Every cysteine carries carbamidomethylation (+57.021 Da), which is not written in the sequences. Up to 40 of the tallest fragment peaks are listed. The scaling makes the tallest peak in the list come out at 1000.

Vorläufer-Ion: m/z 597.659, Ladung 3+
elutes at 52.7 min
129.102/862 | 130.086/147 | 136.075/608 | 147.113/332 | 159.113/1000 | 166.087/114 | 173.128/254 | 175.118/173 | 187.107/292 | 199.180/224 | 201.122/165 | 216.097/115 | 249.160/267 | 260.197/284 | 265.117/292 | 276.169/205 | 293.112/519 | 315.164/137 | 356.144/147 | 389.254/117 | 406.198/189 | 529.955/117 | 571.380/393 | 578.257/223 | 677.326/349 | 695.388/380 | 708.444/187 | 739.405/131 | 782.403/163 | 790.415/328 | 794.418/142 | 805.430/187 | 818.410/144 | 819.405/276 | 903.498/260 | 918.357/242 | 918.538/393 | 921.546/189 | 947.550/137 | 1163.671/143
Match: SVQSPEELNVHPTLLK
ID confidence: 99%
Alternative assignments: none
Formula: C79H131N21O26
Matched intensity: 43%
Bond coverage: 9 of 15
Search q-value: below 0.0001
Protein: Transketolase-like pyrimidine-binding domain-containing protein (A0A7M7G8R4)
Location: 549-564
Protein's organism: Nasonia vitripennis
Measured neutral mass: 1789.955 Da
Ions assigned:
  129.10 y1-H2O
  130.09 y1-NH3
  147.11 y1
  159.11 a2
  187.11 b2
  260.20 y2
  315.16 b3
  356.14 internal PEE
  571.38 y5
  695.39 y12²⁺
  708.44 y6
  794.42 y14-NH3²⁺
  921.55 y8
  1163.67 y10
Likely interfering peptide: YEIIVGDCVK, 2+, precursor 598.30. Ions: b2 293.11, b3 406.20, y5 578.26, y6 677.33, y7 790.42, y8 903.50

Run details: The sample was taken from Nasonia vitripennis. Cleaved with trypsin. The instrument in this experiment was Q Exactive HF.